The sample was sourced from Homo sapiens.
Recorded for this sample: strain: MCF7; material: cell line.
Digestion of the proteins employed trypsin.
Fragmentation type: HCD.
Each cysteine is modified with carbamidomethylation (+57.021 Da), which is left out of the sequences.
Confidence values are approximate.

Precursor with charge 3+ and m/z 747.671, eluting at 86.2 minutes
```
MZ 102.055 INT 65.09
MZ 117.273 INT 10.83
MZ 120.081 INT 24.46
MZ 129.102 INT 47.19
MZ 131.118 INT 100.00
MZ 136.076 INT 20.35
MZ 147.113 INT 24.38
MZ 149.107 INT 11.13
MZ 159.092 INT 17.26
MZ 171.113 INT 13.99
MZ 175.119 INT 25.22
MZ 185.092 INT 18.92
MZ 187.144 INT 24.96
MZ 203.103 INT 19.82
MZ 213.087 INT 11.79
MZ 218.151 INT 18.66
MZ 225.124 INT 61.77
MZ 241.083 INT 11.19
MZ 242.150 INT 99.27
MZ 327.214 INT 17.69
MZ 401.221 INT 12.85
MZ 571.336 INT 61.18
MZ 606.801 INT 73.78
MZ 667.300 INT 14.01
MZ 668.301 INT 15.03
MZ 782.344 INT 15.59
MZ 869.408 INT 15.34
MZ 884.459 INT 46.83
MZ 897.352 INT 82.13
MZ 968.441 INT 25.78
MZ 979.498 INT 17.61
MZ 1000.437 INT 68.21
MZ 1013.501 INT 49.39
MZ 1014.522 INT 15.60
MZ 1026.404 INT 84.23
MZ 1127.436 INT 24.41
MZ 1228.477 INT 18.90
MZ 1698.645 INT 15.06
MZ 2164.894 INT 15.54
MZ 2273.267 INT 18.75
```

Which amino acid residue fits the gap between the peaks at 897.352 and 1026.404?
The two peaks differ by 129.052; this matches glutamate (E), residue mass 129.043.

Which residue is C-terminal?
Arginine (R).

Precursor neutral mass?
2239.991 Da, from (m/z − 1.00728) × 3.

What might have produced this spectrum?
GIRPFPSEETTEN[Deamidated]DDDVYR
Confidence: very high

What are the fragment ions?
102.055 Imm-E, 120.081 Imm-F, 136.076 Imm-Y, 171.113 b2, 175.119 y1, 327.214 b3, 571.336 b5, 667.300 y5, 782.344 y6, 884.459 b8, 897.352 y7, 1013.501 b9, 1026.404 y8, 1127.436 y9, 1228.477 y10